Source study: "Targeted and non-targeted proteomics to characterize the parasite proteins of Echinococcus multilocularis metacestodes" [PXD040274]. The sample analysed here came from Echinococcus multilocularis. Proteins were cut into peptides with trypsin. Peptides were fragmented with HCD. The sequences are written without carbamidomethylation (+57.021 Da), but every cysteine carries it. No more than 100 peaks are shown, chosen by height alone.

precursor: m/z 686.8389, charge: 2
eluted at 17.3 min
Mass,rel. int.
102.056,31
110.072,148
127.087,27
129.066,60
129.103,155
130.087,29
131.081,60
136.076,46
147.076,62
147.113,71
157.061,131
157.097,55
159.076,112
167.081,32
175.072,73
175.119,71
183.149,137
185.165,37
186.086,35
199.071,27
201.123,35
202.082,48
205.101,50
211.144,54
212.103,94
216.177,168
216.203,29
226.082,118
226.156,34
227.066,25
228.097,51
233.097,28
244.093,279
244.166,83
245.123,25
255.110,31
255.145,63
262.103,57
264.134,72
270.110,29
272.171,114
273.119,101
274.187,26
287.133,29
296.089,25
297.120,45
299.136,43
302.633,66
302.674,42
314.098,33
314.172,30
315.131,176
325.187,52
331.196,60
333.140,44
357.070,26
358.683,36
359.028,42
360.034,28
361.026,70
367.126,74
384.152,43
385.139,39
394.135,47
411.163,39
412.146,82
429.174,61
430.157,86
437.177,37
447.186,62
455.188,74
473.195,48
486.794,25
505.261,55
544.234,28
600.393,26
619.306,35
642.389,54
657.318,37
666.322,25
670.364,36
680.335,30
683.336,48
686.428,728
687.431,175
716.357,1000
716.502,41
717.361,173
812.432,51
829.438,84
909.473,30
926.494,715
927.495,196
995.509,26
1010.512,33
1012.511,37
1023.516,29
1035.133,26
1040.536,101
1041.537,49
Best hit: SSSANPIPNSSSPK
Assignment confidence: 0.99
Share of listed intensity explained: 58%
Bond coverage: 11 of 13
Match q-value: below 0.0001
Source protein: non-specific serine/threonine protein kinase (EmuJ_000423200, A0A068XXQ9)
Measured neutral mass: 1371.663 Da
Order not shown by the fragments: none
Assignments:
y1 147.113
y2 244.166
y3 331.196
y5 505.261
y6 619.306
y7 716.357
y7^2+ 358.683
y8 829.438
y9 926.494
y10 1040.536
b2 175.072
b3 262.103
b4 333.140
b5 447.186
b6 544.234
b7 657.318
y1-H2O 129.103
y1-NH3 130.087
y2-H2O 226.156
y3-NH3 314.172
y9-NH3 909.473
y10-NH3 1023.516
b2-H2O 157.061
b3-H2O 244.093
b4-H2O 315.131
b5-H2O 429.174
b5-NH3 430.157
a2 147.076
SA-CO internal 131.081
SA internal 159.076
PI-CO internal 183.149
AN internal 186.086
NS internal 202.082
PI internal 211.144
NP internal 212.103
SAN-H2O internal 255.110
SAN internal 273.119
PNS internal 299.136
NPI internal 325.187
PNSSS internal 473.195
y7 isotope 717.361
y9 isotope 927.495
y10 isotope 1041.537